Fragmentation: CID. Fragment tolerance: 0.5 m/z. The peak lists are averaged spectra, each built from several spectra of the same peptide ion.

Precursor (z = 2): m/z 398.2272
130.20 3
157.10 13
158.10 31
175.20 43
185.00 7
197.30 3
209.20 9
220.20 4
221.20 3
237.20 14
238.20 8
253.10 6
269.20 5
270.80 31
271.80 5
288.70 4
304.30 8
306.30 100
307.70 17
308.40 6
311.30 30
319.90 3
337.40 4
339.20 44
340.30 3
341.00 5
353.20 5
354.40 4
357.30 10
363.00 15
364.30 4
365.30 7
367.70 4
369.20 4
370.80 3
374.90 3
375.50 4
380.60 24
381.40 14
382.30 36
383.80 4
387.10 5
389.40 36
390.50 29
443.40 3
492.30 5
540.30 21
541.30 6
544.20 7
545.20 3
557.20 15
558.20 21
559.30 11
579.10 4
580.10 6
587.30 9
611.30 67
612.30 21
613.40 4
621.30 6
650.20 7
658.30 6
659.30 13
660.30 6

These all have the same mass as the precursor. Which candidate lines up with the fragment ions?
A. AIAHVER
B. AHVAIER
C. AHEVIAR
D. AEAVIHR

Best fit: A

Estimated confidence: 98%
Peak annotations:
175.20,y1
304.30,y2
540.30,y4
270.80,y4²⁺
611.30,y5
306.30,y5²⁺
363.00,y6²⁺
185.00,b2
492.30,b5
621.30,b6
311.30,b6²⁺
157.10,a2 or y1-H2O
389.40,prec-H2O²⁺
541.30,y4 isotope
612.30,y5 isotope